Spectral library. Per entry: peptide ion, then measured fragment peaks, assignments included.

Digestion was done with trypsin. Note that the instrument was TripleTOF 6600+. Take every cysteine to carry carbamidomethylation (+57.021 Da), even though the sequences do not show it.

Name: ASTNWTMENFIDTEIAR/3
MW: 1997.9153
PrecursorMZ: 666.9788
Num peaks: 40
102.057 5
120.081 26 imm. F
147.063 9
158.090 7 y1-NH3
175.118 7 y1
186.090 10
207.030 6
244.092 7 int(EN)
281.049 10
298.178 5
310.174 5
341.017 48
355.069 28
359.029 5
400.983 6
429.088 54
476.183 5 int(TMEN)
488.282 7 y4
532.251 6 a5
560.236 8 b5
581.264 5
589.330 21 y5
605.339 7
623.240 5
623.355 6
661.291 5 b6
686.350 12 y6-H2O
687.332 6 y6-NH3
704.354 100 y6
759.418 9
815.472 6
817.451 38 y7
858.979 6
964.516 8 y8
1035.422 20 b9
1078.555 6 y9
1143.581 6
1183.505 7
1403.734 6
1814.007 9
Confidence in the match: near certain, 99%

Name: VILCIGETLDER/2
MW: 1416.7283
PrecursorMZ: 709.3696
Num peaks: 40
120.081 6
129.102 13
136.076 7
147.114 6
159.091 6
185.167 26 a2
213.158 19 b2
235.108 6
242.153 7
258.109 7
274.118 6
292.130 15
304.166 7 y2
326.244 17 b3
395.262 17
400.248 7
414.266 7
429.282 6
486.278 9 b4
508.346 7
546.756 8 y9++
571.370 9
603.297 19 y10++
629.385 11
633.323 13 y5
671.396 7
690.352 7
700.361 7 parent-H2O++
728.447 8
762.367 21 y6
768.410 7
799.477 21
819.387 100 y7
825.468 13
932.467 41 y8
960.518 17
1054.635 15
1092.500 59 y9
1126.680 8
1205.584 56 y10
Confidence in the match: near certain, 99%